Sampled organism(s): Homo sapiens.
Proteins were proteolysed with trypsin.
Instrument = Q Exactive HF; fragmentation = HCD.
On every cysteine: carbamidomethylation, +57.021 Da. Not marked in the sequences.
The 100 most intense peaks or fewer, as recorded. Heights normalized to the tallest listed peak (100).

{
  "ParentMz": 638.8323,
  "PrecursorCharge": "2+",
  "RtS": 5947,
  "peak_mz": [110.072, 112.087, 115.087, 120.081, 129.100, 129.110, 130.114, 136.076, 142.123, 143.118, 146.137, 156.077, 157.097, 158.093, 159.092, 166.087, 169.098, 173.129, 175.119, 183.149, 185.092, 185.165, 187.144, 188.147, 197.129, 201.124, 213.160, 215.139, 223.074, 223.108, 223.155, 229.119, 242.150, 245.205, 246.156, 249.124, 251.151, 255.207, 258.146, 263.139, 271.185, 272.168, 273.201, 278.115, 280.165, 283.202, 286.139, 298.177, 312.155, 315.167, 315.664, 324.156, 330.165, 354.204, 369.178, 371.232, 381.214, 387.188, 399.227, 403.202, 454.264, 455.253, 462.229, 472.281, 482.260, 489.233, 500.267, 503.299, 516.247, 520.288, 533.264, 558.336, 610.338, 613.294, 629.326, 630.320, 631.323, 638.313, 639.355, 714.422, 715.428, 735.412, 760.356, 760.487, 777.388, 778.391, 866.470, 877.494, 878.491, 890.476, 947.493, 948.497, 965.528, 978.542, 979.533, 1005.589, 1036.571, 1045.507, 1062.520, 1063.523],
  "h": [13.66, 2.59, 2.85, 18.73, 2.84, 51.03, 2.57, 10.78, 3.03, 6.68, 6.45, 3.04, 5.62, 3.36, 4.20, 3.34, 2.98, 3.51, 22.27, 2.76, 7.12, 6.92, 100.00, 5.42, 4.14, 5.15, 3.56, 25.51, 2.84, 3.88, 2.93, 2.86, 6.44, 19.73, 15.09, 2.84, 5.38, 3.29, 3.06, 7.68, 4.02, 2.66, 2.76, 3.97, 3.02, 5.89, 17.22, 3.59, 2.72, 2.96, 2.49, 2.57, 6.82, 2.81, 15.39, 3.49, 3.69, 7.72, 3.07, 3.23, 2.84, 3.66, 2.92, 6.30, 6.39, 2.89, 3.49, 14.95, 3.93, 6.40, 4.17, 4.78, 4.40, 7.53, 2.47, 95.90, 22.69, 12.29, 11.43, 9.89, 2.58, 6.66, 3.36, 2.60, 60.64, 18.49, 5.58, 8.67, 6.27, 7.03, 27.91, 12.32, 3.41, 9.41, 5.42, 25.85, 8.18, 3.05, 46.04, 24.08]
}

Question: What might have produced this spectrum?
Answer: TLDGLFPASEAR (0.99)

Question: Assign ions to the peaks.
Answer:
112.087 → Imm-R-NH3
120.081 → Imm-F
158.093 → y(1)-NH3
169.098 → int. PA
175.119 → y(1)
187.144 → a(2)
188.147 → a(2)+i
197.129 → b(2)-H2O
201.124 → int. LD-CO
215.139 → b(2)
229.119 → int. LD
246.156 → y(2)
286.139 → int. LDG
312.155 → b(3)-H2O
315.664 → y(6)(2+)
330.165 → b(3)
369.178 → b(4)-H2O
387.188 → b(4)
399.227 → int. LDGL
462.229 → y(4)
482.260 → b(5)-H2O
500.267 → b(5)
516.247 → y(5)-NH3
533.264 → y(5)
613.294 → y(6)-NH3
629.326 → b(6)-H2O
630.320 → y(6)
631.323 → y(6)+i
760.356 → y(7)-NH3
777.388 → y(7)
778.391 → y(7)+i
890.476 → y(8)
947.493 → y(9)
948.497 → y(9)+i
1045.507 → y(10)-NH3
1062.520 → y(10)
1063.523 → y(10)+i

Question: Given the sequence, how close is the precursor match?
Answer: The theoretical value, m/z 638.8302, yields a relative error of +3.2 ppm.